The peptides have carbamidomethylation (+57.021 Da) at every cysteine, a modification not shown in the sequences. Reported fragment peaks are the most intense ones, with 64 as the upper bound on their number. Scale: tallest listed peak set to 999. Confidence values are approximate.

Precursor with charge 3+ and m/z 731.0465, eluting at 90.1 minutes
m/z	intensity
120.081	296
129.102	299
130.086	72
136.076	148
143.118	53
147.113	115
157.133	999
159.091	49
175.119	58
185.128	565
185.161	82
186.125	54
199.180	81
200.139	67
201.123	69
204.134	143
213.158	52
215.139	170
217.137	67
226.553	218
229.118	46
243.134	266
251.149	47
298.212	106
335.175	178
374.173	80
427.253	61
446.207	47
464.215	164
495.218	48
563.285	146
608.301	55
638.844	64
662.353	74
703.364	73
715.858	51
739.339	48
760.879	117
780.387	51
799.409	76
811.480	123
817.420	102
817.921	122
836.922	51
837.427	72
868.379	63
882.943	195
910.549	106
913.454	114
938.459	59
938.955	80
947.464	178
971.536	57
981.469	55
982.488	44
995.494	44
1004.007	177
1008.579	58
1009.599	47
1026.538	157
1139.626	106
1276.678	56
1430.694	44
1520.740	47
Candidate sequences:
1. AILEMIDEHLLNHVVEMGK (0.99)
Share of listed intensity explained: 72%; Backbone bonds with an ion: 17 of 18; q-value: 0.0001; Protein match: Ornithine/acetylornithine aminotransferase (Ferpe_0315, H9UAB3); Protein positions: 285-303; Taxon: Fervidobacterium pennivorans; Order not fixed by the main ion series: A1-I2
Marked peaks:
* 147.113 = y1
* 204.134 = y2
* 335.175 = y3
* 464.215 = y4
* 563.285 = y5
* 662.353 = y6
* 799.409 = y7
* 913.454 = y8
* 1026.538 = y9
* 1139.626 = y10
* 1276.678 = y11
* 638.844 = y11 2+
* 703.364 = y12 2+
* 1520.740 = y13
* 760.879 = y13 2+
* 817.420 = y14 2+
* 882.943 = y15 2+
* 947.464 = y16 2+
* 1004.007 = y17 2+
* 185.128 = b2
* 298.212 = b3
* 427.253 = b4
* 129.102 = y1-H2O
* 130.086 = y1-NH3
* 186.125 = y2-H2O
* 446.207 = y4-H2O
* 938.459 = y16-H2O 2+
* 938.955 = y16-NH3 2+
* 995.494 = y17-NH3 2+
* 157.133 = a2
* 201.123 = int(ID-CO)
* 215.139 = int(LE-CO)
* 229.118 = int(ID)
* 243.134 = int(LE)
* 251.149 = int(HL)
* 374.173 = int(LEM)
* 495.218 = int(IDEH)
* 817.921 = y14 2+ M+1

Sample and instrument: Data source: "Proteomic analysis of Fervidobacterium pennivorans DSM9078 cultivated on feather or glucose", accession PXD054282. The sample originates from Fervidobacterium pennivorans DSM 9078. The sample: strain: DSM 9078; genome: CP003260. Proteins were subjected to digestion with trypsin. MS/MS acquired on Orbitrap Exploris 480.